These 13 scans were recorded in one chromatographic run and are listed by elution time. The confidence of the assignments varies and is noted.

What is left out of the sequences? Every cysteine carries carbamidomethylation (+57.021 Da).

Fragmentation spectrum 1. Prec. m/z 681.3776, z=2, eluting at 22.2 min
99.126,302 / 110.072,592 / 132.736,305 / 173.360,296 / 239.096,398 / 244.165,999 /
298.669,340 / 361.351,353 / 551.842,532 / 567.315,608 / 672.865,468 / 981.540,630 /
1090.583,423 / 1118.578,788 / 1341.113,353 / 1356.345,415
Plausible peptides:
1. RPVAVVMNNHPK, low, 60%
Annotated peaks: 244.17 -> y2+; 1118.58 -> b10+; 981.54 -> b9+; 110.07 -> immonium H; 672.87 -> precursor-NH3++

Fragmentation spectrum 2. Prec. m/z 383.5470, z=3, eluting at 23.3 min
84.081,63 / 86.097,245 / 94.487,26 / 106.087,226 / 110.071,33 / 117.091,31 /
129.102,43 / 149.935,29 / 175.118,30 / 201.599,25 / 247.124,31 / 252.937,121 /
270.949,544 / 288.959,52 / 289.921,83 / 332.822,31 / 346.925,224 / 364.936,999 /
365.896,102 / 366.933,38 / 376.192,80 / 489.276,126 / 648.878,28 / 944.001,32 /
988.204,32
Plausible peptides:
1. TKDTTIINSR, fairly high, 90%
Error: -0.5 ppm
Backbone bonds with an ion: 3 of 9
Annotated peaks: 86.10 -> immonium L/I; 489.28 -> y4+; 376.19 -> y3+; 84.08 -> immonium K-NH3; 175.12 -> y1+

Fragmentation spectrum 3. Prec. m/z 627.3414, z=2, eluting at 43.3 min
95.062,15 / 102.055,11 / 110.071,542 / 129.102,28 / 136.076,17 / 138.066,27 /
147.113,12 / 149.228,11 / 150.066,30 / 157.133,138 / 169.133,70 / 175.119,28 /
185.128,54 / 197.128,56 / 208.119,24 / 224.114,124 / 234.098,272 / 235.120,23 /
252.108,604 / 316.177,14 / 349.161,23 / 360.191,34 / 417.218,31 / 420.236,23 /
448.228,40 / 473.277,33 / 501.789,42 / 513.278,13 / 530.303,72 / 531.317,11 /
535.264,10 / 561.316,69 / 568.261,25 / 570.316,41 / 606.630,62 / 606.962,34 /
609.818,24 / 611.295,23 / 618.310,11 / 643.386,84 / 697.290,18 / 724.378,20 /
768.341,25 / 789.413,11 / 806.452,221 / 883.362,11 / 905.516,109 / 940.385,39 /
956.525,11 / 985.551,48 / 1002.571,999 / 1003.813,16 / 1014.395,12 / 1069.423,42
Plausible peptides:
1. GGHPVYLIQNR, high, 99%
Error: +0.5 ppm
Backbone bonds with an ion: 8 of 10
Annotated peaks: 1002.57 -> y8+; 252.11 -> b3+; 110.07 -> immonium H; 234.10 -> b3-H2O+; 806.45 -> y6+; 224.11 -> a3+; 905.52 -> y7+; 643.39 -> y5+; 530.30 -> y4+; 169.13 -> internal PV-CO; 197.13 -> internal PV; 985.55 -> y8-NH3+; 501.79 -> y8++; 570.32 -> y9++; 448.23 -> b5+; 360.19 -> internal PVY; 473.28 -> internal PVYL; 417.22 -> y3+; 175.12 -> y1+; 611.30 -> b6+; 349.16 -> b4+; 420.24 -> a5+; 235.12 -> internal HP; 724.38 -> b7+; 136.08 -> immonium Y; 513.28 -> y4-NH3+; 789.41 -> y6-NH3+
Probable second peptide in the scan: ALEGDAEYEEK (2+, m/z 627.28): 147.11 -> y1+; 185.13 -> b2+; 568.26 -> y4+; 768.34 -> y6+; 883.36 -> y7+; 940.39 -> y8+; 1069.42 -> y9+

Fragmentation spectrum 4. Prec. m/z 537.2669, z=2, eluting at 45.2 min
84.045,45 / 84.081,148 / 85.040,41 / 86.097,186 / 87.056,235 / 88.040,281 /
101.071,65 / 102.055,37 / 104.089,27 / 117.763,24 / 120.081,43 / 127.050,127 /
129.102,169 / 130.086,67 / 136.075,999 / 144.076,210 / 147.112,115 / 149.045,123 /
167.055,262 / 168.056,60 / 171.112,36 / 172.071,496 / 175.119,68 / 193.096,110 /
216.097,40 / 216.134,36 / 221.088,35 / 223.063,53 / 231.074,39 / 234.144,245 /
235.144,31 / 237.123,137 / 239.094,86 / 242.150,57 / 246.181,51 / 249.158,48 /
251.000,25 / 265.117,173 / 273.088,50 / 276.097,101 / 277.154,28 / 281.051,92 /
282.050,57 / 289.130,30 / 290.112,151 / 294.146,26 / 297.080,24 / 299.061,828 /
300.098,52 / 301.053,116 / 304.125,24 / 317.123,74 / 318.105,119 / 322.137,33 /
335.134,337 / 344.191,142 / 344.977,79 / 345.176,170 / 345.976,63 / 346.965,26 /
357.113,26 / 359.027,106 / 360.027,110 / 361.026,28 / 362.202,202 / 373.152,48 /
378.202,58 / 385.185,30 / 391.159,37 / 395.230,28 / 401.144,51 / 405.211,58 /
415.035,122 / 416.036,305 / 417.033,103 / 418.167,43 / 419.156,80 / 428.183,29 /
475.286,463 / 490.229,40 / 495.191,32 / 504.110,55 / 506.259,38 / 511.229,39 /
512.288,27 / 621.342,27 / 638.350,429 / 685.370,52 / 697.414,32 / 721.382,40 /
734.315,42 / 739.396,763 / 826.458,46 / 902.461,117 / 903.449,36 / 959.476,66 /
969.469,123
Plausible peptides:
1. NGYTYLQSK, high, 99%
Error: +0.3 ppm
Backbone bonds with an ion: 8 of 8
Annotated peaks: 136.08 -> immonium Y; 739.40 -> y6+; 172.07 -> b2+; 475.29 -> y4+; 638.35 -> y5+; 335.13 -> b3+; 234.14 -> y2+; 87.06 -> a1+; 144.08 -> a2+; 362.20 -> y3+; 86.10 -> immonium L/I; 265.12 -> internal YT; 345.18 -> y3-NH3+; 129.10 -> y1-H2O+; 84.08 -> immonium K-NH3; 344.19 -> y3-H2O+; 237.12 -> internal YT-CO; 318.11 -> b3-NH3+; 902.46 -> y7+; 147.11 -> y1+; 419.16 -> b4-NH3+; 317.12 -> b3-H2O+; 130.09 -> y1-NH3+; 959.48 -> y8+; 101.07 -> immonium Q; 405.21 -> internal YLQ; 378.20 -> internal TYL; 242.15 -> internal LQ; 249.16 -> internal YL-CO; 84.05 -> immonium Q-NH3; 418.17 -> b4-H2O+; 721.38 -> y6-H2O+; 216.10 -> internal QS; 506.26 -> internal TYLQ; 216.13 -> y2-H2O+; 322.14 -> internal GYT; 428.18 -> internal YTY; 277.15 -> internal YL

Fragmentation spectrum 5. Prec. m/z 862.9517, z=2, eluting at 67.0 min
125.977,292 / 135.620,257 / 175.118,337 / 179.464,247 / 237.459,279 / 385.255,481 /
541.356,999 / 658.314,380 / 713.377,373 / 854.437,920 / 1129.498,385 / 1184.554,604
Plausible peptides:
1. GIETYFKTEDRPLR, fairly high, 90%
Error: -0.3 ppm
Backbone bonds with an ion: 4 of 13
Annotated peaks: 541.36 -> y4+; 854.44 -> precursor-NH3++; 1184.55 -> b10+; 385.26 -> y3+; 713.38 -> y11++; 175.12 -> y1+

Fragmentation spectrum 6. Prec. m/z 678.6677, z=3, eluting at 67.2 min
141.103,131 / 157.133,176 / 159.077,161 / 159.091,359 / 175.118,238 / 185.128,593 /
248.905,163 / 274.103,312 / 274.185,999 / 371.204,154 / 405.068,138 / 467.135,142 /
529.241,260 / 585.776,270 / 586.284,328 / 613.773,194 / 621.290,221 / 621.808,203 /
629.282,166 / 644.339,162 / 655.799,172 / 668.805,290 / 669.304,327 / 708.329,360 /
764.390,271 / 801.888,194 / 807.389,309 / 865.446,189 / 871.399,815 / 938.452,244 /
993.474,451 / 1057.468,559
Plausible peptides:
1. SADLM[Oxidation]TDKKYTFEVDVR, fairly high, 90%
Error: +1.8 ppm
Backbone bonds with an ion: 6 of 16
Annotated peaks: 274.19 -> y2+; 274.10 -> b3+; 764.39 -> y6+; 938.45 -> y15++; 175.12 -> y1+; 865.45 -> y7+; 159.08 -> b2+; 371.20 -> y3-H2O+

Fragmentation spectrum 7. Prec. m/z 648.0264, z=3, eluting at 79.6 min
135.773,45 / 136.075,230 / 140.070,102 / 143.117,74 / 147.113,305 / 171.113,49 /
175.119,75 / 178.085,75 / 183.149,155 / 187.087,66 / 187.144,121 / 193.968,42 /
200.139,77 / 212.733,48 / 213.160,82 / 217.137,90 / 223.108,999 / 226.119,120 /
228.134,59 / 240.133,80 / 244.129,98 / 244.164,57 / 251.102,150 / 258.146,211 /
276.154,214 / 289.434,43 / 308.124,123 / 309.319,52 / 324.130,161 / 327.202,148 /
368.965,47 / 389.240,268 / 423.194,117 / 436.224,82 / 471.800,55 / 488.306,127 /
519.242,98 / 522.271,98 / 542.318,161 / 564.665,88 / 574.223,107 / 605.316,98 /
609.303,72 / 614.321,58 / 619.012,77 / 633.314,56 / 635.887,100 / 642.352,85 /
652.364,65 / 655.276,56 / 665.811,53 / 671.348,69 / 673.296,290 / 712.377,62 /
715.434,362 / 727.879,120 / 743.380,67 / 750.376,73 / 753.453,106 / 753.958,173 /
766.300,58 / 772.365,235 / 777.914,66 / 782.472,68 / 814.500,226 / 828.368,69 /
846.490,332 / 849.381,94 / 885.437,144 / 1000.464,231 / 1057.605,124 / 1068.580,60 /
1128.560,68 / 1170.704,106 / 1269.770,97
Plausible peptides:
1. SYGEHVVLDKVNIVIEK, high, 99%
Error: +0.1 ppm
Backbone bonds with an ion: 16 of 16
Annotated peaks: 223.11 -> a2+; 715.43 -> y6+; 846.49 -> y15++; 147.11 -> y1+; 673.30 -> b6+; 389.24 -> y3+; 772.37 -> b7+; 1000.46 -> b9+; 136.08 -> immonium Y; 814.50 -> y7+; 276.15 -> y2+; 258.15 -> y2-H2O+; 753.96 -> y13++ 13C; 324.13 -> internal GEH; 251.10 -> b2+; 327.20 -> internal VNI; 885.44 -> b8+; 488.31 -> y4+; 1057.61 -> y9+; 308.12 -> b3+; 727.88 -> b13++; 423.19 -> internal GEHV; 574.22 -> b5+; 1170.70 -> y10+; 753.45 -> y13++; 244.13 -> internal DK; 605.32 -> b11-H2O++; 1269.77 -> y11+; 642.35 -> precursor-NH3+++; 213.16 -> internal VL; 619.01 -> y16+++; 200.14 -> internal NI-CO; 671.35 -> b12++; 1128.56 -> b10+; 228.13 -> internal NI; 614.32 -> b11++; 655.28 -> b6-H2O+; 471.80 -> y8++

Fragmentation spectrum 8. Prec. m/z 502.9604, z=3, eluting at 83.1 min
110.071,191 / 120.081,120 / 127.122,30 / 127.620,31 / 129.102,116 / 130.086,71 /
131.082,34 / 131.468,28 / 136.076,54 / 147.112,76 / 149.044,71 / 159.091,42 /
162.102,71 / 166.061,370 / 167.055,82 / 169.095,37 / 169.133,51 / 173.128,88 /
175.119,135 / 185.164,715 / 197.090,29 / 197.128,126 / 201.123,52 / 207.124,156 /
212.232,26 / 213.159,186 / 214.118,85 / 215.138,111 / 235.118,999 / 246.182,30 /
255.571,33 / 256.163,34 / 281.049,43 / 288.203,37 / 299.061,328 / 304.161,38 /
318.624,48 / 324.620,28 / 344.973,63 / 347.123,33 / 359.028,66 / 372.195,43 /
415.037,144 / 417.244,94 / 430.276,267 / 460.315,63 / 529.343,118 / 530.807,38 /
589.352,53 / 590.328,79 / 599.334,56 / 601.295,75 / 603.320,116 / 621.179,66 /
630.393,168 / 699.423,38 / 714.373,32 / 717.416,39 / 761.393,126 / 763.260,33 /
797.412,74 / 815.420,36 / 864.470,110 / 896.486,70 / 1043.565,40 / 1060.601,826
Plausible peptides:
1. VLPHPVFQELTVK, high, 99%
Error: -0.8 ppm
Backbone bonds with an ion: 9 of 12
Annotated peaks: 1060.60 -> y9+; 185.16 -> a2+; 110.07 -> immonium H; 213.16 -> b2+; 120.08 -> immonium F; 129.10 -> y1-H2O+; 215.14 -> b4-H2O++; 864.47 -> y7+; 590.33 -> y10-H2O++; 147.11 -> y1+; 601.30 -> internal PVFQE; 130.09 -> y1-NH3+; 460.32 -> y4+; 599.33 -> y10++; 589.35 -> y5+; 1043.57 -> y9-NH3+; 717.42 -> y6+; 530.81 -> y9++; 246.18 -> y2+

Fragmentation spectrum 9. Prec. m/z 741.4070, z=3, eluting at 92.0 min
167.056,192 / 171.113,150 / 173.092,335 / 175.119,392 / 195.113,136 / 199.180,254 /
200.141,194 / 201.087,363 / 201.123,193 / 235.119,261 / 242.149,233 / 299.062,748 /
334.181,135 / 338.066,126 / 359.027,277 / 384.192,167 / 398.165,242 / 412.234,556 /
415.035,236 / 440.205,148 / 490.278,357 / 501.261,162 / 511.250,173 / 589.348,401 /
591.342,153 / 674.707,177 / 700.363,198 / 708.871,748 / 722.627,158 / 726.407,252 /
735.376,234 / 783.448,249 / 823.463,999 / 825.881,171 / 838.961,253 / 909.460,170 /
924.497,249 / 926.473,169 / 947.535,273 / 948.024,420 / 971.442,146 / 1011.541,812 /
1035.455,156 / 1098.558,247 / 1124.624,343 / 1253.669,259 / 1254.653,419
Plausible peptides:
1. AEQSLQALKELSTPHVMALR, high, 99%
Error: +4.6 ppm
Backbone bonds with an ion: 12 of 19
Annotated peaks: 823.46 -> y7+; 1011.54 -> y9+; 412.23 -> y7++; 589.35 -> y5+; 175.12 -> y1+; 201.09 -> b2+; 490.28 -> y4+; 1124.62 -> y10+; 173.09 -> a2+; 947.54 -> y17++; 235.12 -> internal PH; 1253.67 -> y11+; 838.96 -> y15-NH3++; 726.41 -> y6+; 783.45 -> y14++; 924.50 -> y8+; 398.17 -> b4-H2O+; 242.15 -> internal LQ; 201.12 -> internal SL; 674.71 -> y18+++; 511.25 -> b5-H2O+

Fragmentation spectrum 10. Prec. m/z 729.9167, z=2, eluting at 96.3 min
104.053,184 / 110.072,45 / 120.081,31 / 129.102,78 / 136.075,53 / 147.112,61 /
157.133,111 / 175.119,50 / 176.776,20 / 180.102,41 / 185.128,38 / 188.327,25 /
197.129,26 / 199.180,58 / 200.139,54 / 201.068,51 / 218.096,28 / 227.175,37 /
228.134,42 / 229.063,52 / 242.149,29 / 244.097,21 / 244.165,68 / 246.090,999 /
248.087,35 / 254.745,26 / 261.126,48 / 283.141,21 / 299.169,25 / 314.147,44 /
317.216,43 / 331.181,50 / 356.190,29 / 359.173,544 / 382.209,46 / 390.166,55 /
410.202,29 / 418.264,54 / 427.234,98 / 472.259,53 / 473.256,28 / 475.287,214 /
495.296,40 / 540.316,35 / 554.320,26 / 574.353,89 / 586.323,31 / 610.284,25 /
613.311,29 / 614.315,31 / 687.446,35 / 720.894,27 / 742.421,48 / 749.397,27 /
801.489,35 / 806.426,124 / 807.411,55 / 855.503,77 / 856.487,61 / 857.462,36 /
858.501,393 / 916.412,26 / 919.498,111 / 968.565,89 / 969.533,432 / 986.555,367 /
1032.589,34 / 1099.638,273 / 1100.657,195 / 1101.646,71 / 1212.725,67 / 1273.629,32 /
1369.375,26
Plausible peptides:
1. MNIIQGNLVGTGLK isolated at M+1, fairly high, 90%
Backbone bonds with an ion: 11 of 13
Annotated peaks: 246.09 -> b2+; 359.17 -> b3+; 969.53 -> y10-NH3+; 858.50 -> y9+; 986.56 -> y10+; 1099.64 -> y11+; 475.29 -> y5+; 104.05 -> immonium M; 574.35 -> y6+; 129.10 -> y1-H2O+; 1212.73 -> y12+; 147.11 -> y1+; 199.18 -> internal II-CO; 200.14 -> internal NI-CO; 418.26 -> y4+; 472.26 -> b4+; 229.06 -> b2-NH3+; 331.18 -> a3+; 317.22 -> y3+; 228.13 -> internal NI; 227.18 -> internal II; 687.45 -> y7+; 801.49 -> y8+; 242.15 -> internal IQ; 218.10 -> a2+; 720.89 -> precursor-NH3++; 299.17 -> internal IQG

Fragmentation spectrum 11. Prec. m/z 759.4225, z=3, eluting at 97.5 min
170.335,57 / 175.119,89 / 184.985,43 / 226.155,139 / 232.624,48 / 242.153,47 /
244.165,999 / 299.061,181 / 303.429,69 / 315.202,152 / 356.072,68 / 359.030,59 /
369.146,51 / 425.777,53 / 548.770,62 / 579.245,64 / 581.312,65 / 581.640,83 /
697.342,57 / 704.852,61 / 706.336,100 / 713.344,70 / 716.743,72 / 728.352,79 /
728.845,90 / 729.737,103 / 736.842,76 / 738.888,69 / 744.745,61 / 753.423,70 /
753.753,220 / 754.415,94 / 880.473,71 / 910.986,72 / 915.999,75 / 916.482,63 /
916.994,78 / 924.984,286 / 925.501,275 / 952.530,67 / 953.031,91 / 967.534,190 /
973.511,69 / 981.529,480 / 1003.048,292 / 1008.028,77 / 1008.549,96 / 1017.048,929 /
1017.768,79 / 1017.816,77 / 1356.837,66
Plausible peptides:
1. EARDILHREGWLISTALAPK, low, 60%
Annotated peaks: 244.17 -> y2+; 1017.05 -> b18++; 981.53 -> b17++; 924.98 -> b16++; 315.20 -> y3+; 226.16 -> y2-H2O+; 753.42 -> precursor-H2O+++; 738.89 -> b12++; 916.48 -> b16-NH3++

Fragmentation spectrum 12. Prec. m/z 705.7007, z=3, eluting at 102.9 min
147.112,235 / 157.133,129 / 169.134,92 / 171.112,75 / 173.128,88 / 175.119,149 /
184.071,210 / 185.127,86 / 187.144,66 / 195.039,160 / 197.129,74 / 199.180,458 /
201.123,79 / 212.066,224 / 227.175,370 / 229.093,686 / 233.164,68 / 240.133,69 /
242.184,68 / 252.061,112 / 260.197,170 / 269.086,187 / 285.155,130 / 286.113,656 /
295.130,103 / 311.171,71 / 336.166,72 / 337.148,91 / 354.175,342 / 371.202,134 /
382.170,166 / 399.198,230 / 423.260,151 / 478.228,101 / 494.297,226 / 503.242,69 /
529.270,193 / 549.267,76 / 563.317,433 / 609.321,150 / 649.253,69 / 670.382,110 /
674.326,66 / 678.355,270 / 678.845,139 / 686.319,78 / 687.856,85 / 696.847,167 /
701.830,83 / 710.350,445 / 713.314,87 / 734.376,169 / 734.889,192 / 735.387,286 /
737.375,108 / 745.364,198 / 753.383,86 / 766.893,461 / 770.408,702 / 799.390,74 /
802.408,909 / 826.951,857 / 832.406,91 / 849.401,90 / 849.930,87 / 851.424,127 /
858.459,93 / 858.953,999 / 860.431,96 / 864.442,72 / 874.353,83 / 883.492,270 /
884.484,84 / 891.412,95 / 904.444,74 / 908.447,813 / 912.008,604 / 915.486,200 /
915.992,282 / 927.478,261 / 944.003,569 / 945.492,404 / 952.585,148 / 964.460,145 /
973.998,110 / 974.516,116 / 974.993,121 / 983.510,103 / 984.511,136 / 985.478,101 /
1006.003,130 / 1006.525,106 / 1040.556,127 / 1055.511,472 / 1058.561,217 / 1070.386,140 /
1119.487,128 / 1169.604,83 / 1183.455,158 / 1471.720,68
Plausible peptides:
1. NNGLIALGLREDDELM[Oxidation]AVR, high, 99%
Error: +0.6 ppm
Backbone bonds with an ion: 9 of 18
Annotated peaks: 858.95 -> y15++; 802.41 -> y14++; 826.95 -> y15-CH4SO++; 770.41 -> y14-CH4SO++; 229.09 -> b2+; 286.11 -> b3+; 912.01 -> y17-CH4SO++; 944.00 -> y17++; 766.89 -> y13++; 710.35 -> y12++; 735.39 -> y13-CH4SO++ 13C; 915.99 -> y16++ 13C; 883.49 -> y16-CH4SO++; 399.20 -> b4+; 212.07 -> b2-NH3+; 915.49 -> y16++; 734.89 -> y13-CH4SO++; 269.09 -> b3-NH3+; 734.38 -> y6+; 382.17 -> b4-NH3+; 175.12 -> y1+; 371.20 -> a4+; 285.16 -> internal NGL; 849.40 -> y7+; 849.93 -> y15-H2O++; 701.83 -> y12-NH3++

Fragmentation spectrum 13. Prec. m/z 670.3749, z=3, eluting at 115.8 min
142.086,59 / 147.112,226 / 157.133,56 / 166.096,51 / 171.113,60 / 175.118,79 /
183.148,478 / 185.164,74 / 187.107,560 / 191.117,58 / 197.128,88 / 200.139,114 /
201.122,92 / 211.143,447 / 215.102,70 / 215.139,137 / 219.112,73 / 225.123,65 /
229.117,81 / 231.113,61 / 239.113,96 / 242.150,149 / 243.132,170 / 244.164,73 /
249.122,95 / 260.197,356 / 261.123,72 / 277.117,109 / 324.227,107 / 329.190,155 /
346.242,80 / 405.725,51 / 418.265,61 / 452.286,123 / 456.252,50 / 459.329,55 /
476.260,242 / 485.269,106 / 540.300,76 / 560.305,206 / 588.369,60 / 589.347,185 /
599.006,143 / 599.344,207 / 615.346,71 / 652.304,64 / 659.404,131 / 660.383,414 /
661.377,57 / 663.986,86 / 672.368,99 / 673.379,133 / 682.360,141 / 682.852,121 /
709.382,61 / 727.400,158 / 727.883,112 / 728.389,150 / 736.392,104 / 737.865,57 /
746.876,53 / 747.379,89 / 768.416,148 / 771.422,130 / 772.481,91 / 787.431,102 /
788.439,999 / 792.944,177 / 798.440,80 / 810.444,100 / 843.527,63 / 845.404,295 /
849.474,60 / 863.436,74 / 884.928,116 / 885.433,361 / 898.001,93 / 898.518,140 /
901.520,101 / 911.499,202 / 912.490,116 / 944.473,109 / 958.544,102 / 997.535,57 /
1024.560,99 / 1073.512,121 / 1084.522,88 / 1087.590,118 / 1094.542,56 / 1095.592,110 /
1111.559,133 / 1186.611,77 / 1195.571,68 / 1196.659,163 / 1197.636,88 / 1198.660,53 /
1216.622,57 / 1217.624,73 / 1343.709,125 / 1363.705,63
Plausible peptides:
1. DVPLLQFTAITHIGQDIK, high, 99%
Error: +1.8 ppm
Backbone bonds with an ion: 13 of 17
Annotated peaks: 187.11 -> a2+; 260.20 -> y2+; 147.11 -> y1+; 599.34 -> y16+++ 13C; 560.31 -> y5+; 911.50 -> y8+; 792.94 -> y14++; 1196.66 -> y11+; 727.40 -> y13-H2O++; 728.39 -> y13-NH3++ 13C; 599.01 -> y16+++; 673.38 -> y6+; 1343.71 -> y12+; 452.29 -> internal PLLQ; 727.88 -> y13-NH3++; 324.23 -> internal PLL; 485.27 -> y4-H2O+; 736.39 -> y13++; 810.44 -> y7+; 1024.56 -> y9+; 672.37 -> y12++; 898.00 -> y16++; 215.10 -> b2+; 849.47 -> y15++; 405.73 -> y7++; 456.25 -> y8++

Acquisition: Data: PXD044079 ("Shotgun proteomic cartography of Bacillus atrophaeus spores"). The sample material stems from Bacillus atrophaeus ATCC 9372. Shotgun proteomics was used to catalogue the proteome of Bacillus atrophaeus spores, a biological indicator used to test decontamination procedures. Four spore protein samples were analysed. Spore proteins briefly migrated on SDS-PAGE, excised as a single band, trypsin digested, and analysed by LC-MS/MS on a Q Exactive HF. Cleavage enzyme: trypsin. Source instrument: Q Exactive HF.